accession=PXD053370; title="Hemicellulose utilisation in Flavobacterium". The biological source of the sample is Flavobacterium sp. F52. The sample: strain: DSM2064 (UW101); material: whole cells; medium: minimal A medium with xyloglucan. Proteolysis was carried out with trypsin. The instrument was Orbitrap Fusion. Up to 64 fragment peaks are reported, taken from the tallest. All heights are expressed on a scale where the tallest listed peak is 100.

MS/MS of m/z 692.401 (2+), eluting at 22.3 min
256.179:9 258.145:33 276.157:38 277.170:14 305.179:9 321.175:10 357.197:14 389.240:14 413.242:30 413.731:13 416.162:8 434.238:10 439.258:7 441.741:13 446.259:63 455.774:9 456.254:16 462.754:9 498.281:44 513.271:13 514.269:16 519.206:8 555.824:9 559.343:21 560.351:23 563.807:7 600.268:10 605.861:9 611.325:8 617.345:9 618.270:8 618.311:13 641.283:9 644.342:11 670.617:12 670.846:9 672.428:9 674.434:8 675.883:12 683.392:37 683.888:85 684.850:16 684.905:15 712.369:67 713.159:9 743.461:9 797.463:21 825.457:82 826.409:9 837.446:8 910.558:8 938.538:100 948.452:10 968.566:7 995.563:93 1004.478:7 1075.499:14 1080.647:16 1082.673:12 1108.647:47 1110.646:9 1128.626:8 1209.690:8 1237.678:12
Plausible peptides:
#1 VRQEQALLGIEK - 0.70
#2 VRQEQAIIGIEK - 0.25
Leucine and isoleucine cannot be told apart here.
Identified fragments (top candidate): y2 (276.157), y3 (389.240), y4 (446.259), y5 (559.343), y6 (672.428), y7 (743.461), y10 (1128.626), b2 (256.179), b4 (513.271), b6 (712.369), b7 (825.457), b8 (938.538), b9 (995.563), b9++ (498.281), b10 (1108.647), b11 (1237.678), y2-H2O (258.145), a7 (797.463), a10 (1080.647), a11 (1209.690), precursor-H2O++ (683.392), precursor-NH3++ (683.888), internal LGIE (413.242)